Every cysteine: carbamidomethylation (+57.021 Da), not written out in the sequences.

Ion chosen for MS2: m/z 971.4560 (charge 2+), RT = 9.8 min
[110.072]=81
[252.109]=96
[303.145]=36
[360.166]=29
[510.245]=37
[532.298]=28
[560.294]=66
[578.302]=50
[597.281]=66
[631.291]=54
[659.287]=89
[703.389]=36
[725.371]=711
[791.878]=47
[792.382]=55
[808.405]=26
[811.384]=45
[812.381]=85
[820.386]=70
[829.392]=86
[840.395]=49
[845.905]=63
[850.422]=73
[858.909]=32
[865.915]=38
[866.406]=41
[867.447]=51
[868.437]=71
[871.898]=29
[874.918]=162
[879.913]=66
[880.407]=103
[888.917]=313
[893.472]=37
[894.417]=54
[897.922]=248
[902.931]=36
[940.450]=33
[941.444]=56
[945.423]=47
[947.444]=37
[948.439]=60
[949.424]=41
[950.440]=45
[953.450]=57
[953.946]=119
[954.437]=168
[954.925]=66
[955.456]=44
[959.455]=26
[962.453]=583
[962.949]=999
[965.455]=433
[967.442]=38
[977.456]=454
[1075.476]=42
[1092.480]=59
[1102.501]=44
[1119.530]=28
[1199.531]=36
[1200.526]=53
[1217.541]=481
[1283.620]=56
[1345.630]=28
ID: unassigned
Measured neutral mass: 1940.897 Da

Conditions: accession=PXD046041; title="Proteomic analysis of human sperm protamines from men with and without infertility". In terms of species, the sample is from Homo sapiens. Recorded for this sample: material: sperm; extract: acid-extracted protamines, gel bands of protamine 1 and 2. Protein cleavage by chymotrypsin. The instrument was Orbitrap Fusion Lumos.